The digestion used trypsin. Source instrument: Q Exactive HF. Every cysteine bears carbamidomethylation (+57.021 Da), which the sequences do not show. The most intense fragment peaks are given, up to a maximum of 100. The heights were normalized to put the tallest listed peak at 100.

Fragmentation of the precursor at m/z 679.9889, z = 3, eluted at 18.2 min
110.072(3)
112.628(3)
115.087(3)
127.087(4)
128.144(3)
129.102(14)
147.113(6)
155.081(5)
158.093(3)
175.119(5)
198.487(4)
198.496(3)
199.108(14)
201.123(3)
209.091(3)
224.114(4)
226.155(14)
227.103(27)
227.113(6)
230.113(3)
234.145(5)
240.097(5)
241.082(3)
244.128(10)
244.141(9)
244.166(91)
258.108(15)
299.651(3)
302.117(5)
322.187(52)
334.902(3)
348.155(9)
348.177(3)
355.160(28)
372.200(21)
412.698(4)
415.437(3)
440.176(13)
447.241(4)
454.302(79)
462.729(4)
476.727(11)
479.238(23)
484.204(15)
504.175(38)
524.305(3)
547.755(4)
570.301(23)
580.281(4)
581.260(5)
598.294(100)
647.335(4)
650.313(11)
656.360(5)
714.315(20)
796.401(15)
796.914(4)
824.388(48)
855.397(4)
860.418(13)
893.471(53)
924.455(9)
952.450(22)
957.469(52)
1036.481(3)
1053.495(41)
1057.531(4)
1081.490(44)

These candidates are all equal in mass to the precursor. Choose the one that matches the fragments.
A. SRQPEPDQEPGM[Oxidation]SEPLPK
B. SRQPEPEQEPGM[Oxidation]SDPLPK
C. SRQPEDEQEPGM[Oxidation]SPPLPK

Candidate B, SRQPEPEQEPGM[Oxidation]SDPLPK.

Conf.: 0.98
Peak identities:
  127.087 internal-PG-CO
  129.102 y1-H2O
  147.113 y1
  155.081 internal-PG
  199.108 internal-PE-CO
  209.091 internal-PE-H2O
  226.155 y2-H2O
  227.103 internal-PE
  227.113 b2-NH3
  230.113 internal-EQ-CO
  240.097 internal-EQ-H2O
  244.141 b2
  244.166 y2
  258.108 internal-EQ
  299.651 b5^2
  302.117 internal-PGM[Oxidation]
  348.177 b6^2
  355.160 internal-QPE
  372.200 b3
  412.698 b7^2
  447.241 y9-CH4SO^2
  454.302 y4
  476.727 b8^2
  479.238 y9^2
  484.204 internal-EPEQ
  504.175 internal-PGM[Oxidation]SD
  570.301 a5
  580.281 b5-H2O
  581.260 internal-PEPEQ
  598.294 b5
  656.360 y6
  824.388 b7
  860.418 y8
  893.471 y9-CH4SO
  924.455 a8
  952.450 b8
  957.469 y9
  1053.495 a9
  1081.490 b9